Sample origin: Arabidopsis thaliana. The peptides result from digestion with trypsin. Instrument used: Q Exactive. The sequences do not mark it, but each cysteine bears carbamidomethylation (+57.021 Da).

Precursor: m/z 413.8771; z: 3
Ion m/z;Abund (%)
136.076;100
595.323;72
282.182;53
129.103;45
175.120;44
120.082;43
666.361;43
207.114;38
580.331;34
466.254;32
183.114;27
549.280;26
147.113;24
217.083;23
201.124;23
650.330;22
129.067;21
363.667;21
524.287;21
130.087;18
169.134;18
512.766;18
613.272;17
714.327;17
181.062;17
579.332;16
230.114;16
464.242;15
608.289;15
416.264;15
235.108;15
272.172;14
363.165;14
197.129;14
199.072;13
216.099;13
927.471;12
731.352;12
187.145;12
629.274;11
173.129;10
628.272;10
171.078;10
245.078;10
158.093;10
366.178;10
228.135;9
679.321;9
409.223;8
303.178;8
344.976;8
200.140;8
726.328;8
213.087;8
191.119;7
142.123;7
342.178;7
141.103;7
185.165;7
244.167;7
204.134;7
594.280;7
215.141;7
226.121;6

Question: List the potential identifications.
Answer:
- TNPPVHEFGNK, 99%

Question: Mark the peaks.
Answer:
ion	m/z
imm(F)	120.082
y1-H2O	129.103
y1-NH3	130.087
y1	147.113
b2-NH3	199.072
b2	216.099
y9^3+	342.178
y6^2+	366.178
y8^2+	464.242
y9^2+	512.766
y6-NH3	714.327
y6	731.352
y8	927.471